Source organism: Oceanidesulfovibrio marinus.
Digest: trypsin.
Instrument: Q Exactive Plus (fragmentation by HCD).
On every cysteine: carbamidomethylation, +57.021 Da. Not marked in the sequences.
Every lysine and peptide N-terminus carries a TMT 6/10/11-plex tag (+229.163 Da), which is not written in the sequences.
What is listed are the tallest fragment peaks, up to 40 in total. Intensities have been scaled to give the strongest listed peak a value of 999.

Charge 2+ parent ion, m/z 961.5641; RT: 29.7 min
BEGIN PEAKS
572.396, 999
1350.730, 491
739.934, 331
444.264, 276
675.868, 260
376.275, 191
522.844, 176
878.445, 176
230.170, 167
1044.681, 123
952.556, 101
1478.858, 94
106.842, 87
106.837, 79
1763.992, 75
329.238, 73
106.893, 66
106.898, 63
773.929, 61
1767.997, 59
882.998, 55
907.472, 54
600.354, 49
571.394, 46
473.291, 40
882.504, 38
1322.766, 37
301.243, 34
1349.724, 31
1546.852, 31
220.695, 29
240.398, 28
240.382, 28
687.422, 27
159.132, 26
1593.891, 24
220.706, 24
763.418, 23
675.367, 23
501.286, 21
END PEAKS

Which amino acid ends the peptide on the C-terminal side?
K (lysine).

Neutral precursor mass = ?
That works out to 1921.114 Da: (m/z − 1.00728) × 2.

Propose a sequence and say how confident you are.
VDGVYDKDPVK, 99%

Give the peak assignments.
376.275 y1, 572.396 y3, 687.422 y4, 1044.681 y5, 522.844 y5++, 1322.766 y7, 1478.858 y9, 739.934 y9++, 1593.891 y10, 329.238 b1, 444.264 b2, 501.286 b3, 600.354 b4, 763.418 b5, 878.445 b6, 1350.730 b8, 675.868 b8++, 1546.852 b10, 773.929 b10++, 301.243 a1, 473.291 a3, 952.556 p-H2O++, 230.170 cleaved tag